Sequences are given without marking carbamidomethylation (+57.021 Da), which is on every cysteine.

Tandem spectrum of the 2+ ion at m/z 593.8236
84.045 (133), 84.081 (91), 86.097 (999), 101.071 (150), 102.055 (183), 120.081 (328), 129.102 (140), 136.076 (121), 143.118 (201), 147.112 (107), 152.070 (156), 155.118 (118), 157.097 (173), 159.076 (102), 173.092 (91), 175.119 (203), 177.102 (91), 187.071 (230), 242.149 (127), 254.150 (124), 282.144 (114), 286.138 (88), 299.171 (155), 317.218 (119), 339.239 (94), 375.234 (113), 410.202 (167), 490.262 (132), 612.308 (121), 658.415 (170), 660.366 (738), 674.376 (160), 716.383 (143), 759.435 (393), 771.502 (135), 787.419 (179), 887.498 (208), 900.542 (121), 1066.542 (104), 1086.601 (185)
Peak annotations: 84.045 immonium E-H2O; 86.097 immonium L/I; 101.071 immonium Q; 102.055 a1; 159.076 a2; 175.119 y1; 187.071 b2; 242.149 LQ internal; 282.144 b3-H2O; 299.171 GLQ internal; 375.234 y3; 410.202 b4-H2O; 490.262 y4; 660.366 y6; 759.435 y7; 887.498 y8
Leading candidate: EGLQVGLDLSR, 0.99
Theoretical neutral mass: 1185.6354 Da
Precursor error: -2.3 ppm
Explained intensity: 55%
Apparently also in the isolation window: VGEEIEIVGIK (2+, m/z 593.34): 147.112 y1; 157.097 b2; 286.138 b3; 317.218 y3; 658.415 y6; 771.502 y7; 900.542 y8; 1086.601 y10

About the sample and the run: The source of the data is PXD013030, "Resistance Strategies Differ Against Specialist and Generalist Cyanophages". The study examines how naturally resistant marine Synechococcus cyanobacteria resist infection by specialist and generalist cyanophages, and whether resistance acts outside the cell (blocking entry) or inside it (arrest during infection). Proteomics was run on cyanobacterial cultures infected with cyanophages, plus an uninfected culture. Sample conditions: organism: Synechococcus; treatment: cyanophage infection. Digestion: trypsin. Tandem mass spectra were obtained on Q Exactive by means of HCD fragmentation.